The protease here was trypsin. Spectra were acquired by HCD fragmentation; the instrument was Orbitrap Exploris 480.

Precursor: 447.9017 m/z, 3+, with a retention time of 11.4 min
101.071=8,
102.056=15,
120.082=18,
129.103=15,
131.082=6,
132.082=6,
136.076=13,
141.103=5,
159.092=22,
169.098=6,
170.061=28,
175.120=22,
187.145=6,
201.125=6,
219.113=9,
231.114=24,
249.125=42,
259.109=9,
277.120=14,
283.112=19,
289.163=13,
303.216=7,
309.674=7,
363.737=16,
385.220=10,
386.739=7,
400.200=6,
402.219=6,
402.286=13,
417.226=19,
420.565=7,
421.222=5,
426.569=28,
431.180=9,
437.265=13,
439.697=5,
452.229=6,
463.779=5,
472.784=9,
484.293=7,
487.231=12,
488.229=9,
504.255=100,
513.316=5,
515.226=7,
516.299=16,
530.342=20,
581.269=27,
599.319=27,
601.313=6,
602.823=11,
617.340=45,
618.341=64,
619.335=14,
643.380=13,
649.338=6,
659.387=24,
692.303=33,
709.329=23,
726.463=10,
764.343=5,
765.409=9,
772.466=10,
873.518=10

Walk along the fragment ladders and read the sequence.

Precursor record: m/z 447.9017 | charge 3+ | neutral mass 1340.683 Da.

Take water plus a proton (19.018) as the start and read the y series from the C-terminus:
y1 175.120: +156.102 = R
y2 303.216: +128.096 = K
y3 402.286: +99.070 = V
y4 530.342: +128.056 = Q
y5 659.387: +129.045 = E
y6 772.466: +113.079 = L/I
y7 873.518: +101.052 = T
MH+ exceeds the last y ion by 468.17, corresponding to an unresolved gap

Result: [468.17]TLEQVKR, incomplete where a mass is shown. Each L may be isoleucine.

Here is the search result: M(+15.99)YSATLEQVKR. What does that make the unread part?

Gap 468.17 -> M(+15.99)YSA (468.168)
The peptide's calculated mass is 1340.676 Da.

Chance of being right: 99%
Marked peaks: y(1) (175.12), y(2) (303.22), y(3) (402.29), y(4) (530.34), y(5) (659.39), y(6) (772.47), y(6)++ (386.74), y(7) (873.52), y(7)++ (437.27), y(8)++ (472.78), y(9)++ (516.30), y(4)-NH3 (513.32), y(8)-H2O++ (463.78), a(2) (283.11), precursor-CH4SO+++ (426.57), immonium Q (101.07), immonium E (102.06), immonium Y (136.08)